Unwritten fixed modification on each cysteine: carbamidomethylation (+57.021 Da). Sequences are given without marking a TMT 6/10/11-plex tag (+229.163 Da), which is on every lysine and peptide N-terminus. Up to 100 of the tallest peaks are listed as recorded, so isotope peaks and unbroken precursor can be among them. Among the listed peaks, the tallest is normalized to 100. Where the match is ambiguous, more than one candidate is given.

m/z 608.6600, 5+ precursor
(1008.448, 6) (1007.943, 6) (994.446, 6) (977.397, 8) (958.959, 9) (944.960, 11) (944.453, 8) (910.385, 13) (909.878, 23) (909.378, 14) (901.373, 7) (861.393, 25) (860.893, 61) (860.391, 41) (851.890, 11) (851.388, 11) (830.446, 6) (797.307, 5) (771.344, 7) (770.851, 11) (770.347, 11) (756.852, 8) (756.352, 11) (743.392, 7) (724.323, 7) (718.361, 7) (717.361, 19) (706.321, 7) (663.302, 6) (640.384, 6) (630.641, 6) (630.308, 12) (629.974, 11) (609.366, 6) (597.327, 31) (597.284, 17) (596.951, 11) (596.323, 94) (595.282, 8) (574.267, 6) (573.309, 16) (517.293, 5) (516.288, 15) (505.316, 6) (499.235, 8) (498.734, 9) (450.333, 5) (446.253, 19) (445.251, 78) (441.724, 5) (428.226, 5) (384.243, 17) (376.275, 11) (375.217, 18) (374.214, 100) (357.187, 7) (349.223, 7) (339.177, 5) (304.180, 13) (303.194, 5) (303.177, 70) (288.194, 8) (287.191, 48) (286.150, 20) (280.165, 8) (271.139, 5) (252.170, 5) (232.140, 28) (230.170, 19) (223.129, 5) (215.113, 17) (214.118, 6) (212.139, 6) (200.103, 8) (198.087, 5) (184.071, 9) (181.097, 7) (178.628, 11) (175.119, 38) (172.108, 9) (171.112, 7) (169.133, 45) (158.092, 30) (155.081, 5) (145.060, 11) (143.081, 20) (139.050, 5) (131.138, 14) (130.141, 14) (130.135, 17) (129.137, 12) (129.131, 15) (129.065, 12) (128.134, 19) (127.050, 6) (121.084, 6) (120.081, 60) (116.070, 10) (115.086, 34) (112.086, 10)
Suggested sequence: GPPDFS[Phospho]S[Phospho]DEEREPT[Phospho]PVLGSGAAAAGR, fair, 80%; or another sequence or form, speculative, 20%
Neutral mass: 3038.264 Da
Peak assignments: y1 +R 175.119; y2 +G 232.140; y3 +A 303.177; y4 +A 374.214; y5 +A 445.251; y5++ 223.129; y6 +A 516.288; y7 +G 573.309; y9 +GS 717.361; y10 +L 830.446; b1 +G 287.191; b2 +P 384.243; b4 +PD 596.323; b5 +F 743.392; y1-NH3 158.092; y2-NH3 215.113; y3-NH3 286.150; y4-NH3 357.187; y5-NH3 428.226; int AA-CO 115.086; int GS-H2O 127.050; int GA 129.065; int AA 143.081; int GS 145.060; int LG 171.112; int GAA 200.103; int AAA 214.118; int GAAA 271.139; imm(R-NH3) 112.086; imm(F) 120.081; intact tag 230.170; tag reporter 128.134; tag reporter 129.131; tag reporter 129.137; tag reporter 130.135; tag reporter 130.141; tag reporter 131.138; imm(F) M+1 121.084; b1 M+1 288.194; y3 M+1 304.180; y4 M+1 375.217; y5 M+1 446.253; y6 M+1 517.293; b4 M+1 597.327; y9 M+1 718.361

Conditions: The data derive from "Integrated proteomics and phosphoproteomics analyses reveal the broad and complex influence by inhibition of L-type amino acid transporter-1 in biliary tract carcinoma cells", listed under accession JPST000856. The sample analysed here came from Homo sapiens. Recorded for this sample: strain: KKU-213; material: biliary tract cancer cells; extract: IMAC phosphopeptide enrichment. The proteins underwent trypsin digestion. Acquisition instrument: Q Exactive.